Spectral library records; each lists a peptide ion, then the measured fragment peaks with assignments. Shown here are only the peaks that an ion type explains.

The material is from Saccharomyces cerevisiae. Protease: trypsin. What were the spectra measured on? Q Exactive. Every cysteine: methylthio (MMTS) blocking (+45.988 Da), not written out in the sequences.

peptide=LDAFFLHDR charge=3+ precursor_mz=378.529
86.0968	999	imm. L/I
88.0399	22	imm. D
110.0714	98	imm. H
120.0808	658	imm. F
159.0760	117	int(DA-CO)
175.1189	155	y1
187.0705	86	int(DA)
191.1179	104	int(AF-CO)
201.1228	57	a2
214.1058	42	y3^2
219.1124	64	int(AF)
229.1175	72	b2
267.1490	81	int(FF-CO)
290.1437	51	y2
295.1441	20	int(FF)
300.1558	20	b3
334.1402	69	int(DAF)
344.1816	53	y5^2
410.1756	17	y3-NH3
417.7166	45	y6^2
427.2040	220	y3
453.2376	21	y7^2
523.2582	19	y4-NH3
540.2869	270	y4
687.3557	305	y5
834.4244	74	y6
Chance of being right: 99%

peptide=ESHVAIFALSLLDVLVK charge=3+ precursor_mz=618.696
129.1018	158	y1-H2O
246.1800	248	y2
328.1850	428	int(LDV)
359.2644	154	y3
453.2090	181	b4
458.3307	194	y4
524.2455	540	b5
573.3581	225	y5
637.3294	547	b6
686.4417	949	y6
784.3921	570	b7
799.5253	463	y7
855.4337	730	b8
886.5589	999	y8
Chance of being right: 98%

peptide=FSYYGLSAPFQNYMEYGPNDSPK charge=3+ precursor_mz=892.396
207.1121	129	a2
217.1330	168	int(PF-CO)
226.1545	41	y2-H2O
233.0938	39	int(ME-CO)
235.1073	111	b2
243.1107	48	int(QN)
244.1650	184	y2
245.1279	98	int(PF)
261.0902	84	int(ME)
299.1377	70	int(YY-CO)
327.1315	111	int(YY)
331.1972	205	y3
373.1864	280	int(PFQ)
380.1603	172	b3-H2O
384.1533	103	int(YYG)
398.1706	37	b3
403.1946	37	int(SAPF)
414.1632	86	int(SYY)
424.1516	37	int(YME)
446.2239	65	y4
471.1851	98	int(SYYG)
487.2303	214	int(PFQN)
650.2926	219	int(PFQNY)
657.3182	366	y6
696.3304	84	y7-H2O
713.3299	71	b6-H2O
714.3401	999	y7
871.3946	91	b8-H2O
877.4034	811	y8
889.4102	39	b8
988.4366	154	y9-H2O
1006.4453	572	y9
1137.4862	625	y10
1300.5444	203	y11
1414.5930	212	y12
1542.6523	68	y13
Chance of being right: 99%

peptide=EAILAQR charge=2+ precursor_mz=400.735
84.0446	31	imm. E-H2O
86.0965	999	imm. L/I
101.0707	28	imm. Q
102.0548	35	a1
173.0913	115	a2
175.1175	166	y1
183.0763	37	b2-H2O
185.1274	27	int(AI)
201.0859	100	b2
286.1501	44	y2-NH3
303.1764	74	y2
374.2119	346	y3
470.2683	33	y4-NH3
487.2954	400	y4
600.3790	103	y5
Chance of being right: 99%